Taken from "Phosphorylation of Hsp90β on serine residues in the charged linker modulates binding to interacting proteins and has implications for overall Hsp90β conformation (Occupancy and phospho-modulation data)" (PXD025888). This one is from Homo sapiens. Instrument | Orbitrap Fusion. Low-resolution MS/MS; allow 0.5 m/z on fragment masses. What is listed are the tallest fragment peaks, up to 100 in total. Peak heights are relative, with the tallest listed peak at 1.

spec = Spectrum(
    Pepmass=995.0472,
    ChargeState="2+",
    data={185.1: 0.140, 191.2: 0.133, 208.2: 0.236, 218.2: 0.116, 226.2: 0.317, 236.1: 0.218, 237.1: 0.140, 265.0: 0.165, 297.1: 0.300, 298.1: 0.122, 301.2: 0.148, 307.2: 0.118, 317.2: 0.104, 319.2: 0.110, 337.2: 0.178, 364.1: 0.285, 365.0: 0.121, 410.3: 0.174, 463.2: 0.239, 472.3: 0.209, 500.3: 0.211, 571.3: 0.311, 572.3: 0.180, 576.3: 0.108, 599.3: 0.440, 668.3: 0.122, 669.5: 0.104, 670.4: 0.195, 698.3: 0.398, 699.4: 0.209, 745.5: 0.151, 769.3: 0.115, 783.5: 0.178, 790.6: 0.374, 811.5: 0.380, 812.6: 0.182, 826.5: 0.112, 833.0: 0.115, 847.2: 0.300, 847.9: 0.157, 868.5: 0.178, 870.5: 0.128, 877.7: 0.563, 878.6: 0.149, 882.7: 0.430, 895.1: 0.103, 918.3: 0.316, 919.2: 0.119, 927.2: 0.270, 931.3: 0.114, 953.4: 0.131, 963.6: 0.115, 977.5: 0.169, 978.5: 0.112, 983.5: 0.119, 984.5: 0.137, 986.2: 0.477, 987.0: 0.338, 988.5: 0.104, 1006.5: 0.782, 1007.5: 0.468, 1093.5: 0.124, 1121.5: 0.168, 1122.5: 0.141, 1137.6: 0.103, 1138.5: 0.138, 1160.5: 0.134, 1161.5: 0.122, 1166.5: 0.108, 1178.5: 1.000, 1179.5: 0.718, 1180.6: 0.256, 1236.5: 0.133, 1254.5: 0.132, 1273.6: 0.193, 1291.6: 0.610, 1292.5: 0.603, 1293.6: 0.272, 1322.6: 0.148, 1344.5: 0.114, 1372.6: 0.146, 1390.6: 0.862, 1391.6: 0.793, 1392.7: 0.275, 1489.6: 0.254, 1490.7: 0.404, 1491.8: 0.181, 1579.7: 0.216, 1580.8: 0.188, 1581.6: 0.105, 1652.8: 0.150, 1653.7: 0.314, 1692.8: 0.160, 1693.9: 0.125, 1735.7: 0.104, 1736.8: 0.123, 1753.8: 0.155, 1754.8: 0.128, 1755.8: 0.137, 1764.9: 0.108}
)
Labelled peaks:
208.2 → a2
218.2 → b2-H2O
226.2 → y2
236.1 → b2
297.1 → y3
319.2 → b3-H2O
337.2 → b3
410.3 → y4
472.3 → a4
500.3 → b4
571.3 → a5
599.3 → b5
668.3 → y6
670.4 → a6
698.3 → b6
699.4 → b6 13C
745.5 → y14^2
783.5 → a7
790.6 → b14^2
811.5 → b7
812.6 → b7 13C
868.5 → b8
877.7 → y16^2
927.2 → y17^2
983.5 → b9
986.2 → precursor-H2O^2
1006.5 → y9
1007.5 → y9 13C
1121.5 → y10
1122.5 → y10 13C
1160.5 → y11-H2O
1178.5 → y11
1179.5 → y11 13C
1273.6 → y12-H2O
1291.6 → y12
1292.5 → y12 13C
1390.6 → y13
1391.6 → y13 13C
1489.6 → y14
1579.7 → b14
1580.8 → b14 13C
1652.8 → y15
1692.8 → b15
1693.9 → b15 13C
1736.8 → y16-NH3
1753.8 → y16
1754.8 → y16 13C
Candidate: K(+8)VTYVVIGDGR(+10)DEEIAAK(+8) (confidence 99%)
Modifications: a heavy SILAC label on K1, a heavy SILAC label on R11 and a heavy SILAC label on K18 | Formula: C68[13C]18H143N15[15N]8O29 | Calculated monoisotopic mass: 1988.0789 Da | Precursor error: +0.5 ppm | Intensity explained: 62% | Bonds covered: 13 of 17 | Organism: Homo sapiens | Neutral mass: 1988.080 Da | Residues whose order the peaks leave open: G10-D12, A17-K18